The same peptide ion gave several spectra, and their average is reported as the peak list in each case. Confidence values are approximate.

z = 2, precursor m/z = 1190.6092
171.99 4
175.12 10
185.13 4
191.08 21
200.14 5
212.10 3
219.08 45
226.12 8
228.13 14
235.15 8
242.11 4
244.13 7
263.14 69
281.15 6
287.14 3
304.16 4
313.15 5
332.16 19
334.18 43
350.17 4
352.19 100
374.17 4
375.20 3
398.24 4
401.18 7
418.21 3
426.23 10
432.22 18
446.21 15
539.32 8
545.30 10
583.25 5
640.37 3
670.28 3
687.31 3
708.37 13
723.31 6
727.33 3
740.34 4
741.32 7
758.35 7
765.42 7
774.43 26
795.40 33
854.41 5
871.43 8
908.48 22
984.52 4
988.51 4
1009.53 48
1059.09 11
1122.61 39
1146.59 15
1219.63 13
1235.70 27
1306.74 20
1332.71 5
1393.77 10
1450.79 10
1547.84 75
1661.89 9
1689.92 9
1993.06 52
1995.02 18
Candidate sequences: {"AC[Carbamidomethyl]RSMLNPGSALLTLSYLGAER": "99%"}
PTMs: carbamidomethylation on C2
Monoisotopic mass: 2379.2039 Da
Share of listed intensity explained: 64%
Bond coverage: 17 of 21
Protein: Enoyl-[acyl-carrier-protein] reductase [NADH] FabI (fabI, P0AEK4)
Residues whose order the peaks leave open: A1-R3, S4-L6
Matched peaks: 175.12 y1 | 304.16 y2 | 375.20 y3 | 432.22 y4 | 545.30 y5 | 708.37 y6 | 795.40 y7 | 908.48 y8 | 1009.53 y9 | 1122.61 y10 | 1235.70 y11 | 1306.74 y12 | 1393.77 y13 | 1450.79 y14 | 1547.84 y15 | 774.43 y15++ | 1661.89 y16 | 1993.06 y19 | 765.42 y15-H2O++ | 988.51 y19-NH3++ | 185.13 AL internal | 191.08 SM-CO internal | 200.14 LN-CO internal | 212.10 NP internal | 219.08 SM internal | 228.13 LN internal | 242.11 PGS internal | 313.15 PGSA internal | 332.16 SML internal | 334.18 YLG internal | 426.23 PGSAL internal | 446.21 SMLN internal | 539.32 PGSALL internal

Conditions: Origin (species): Escherichia coli. Ions fragmented via HCD.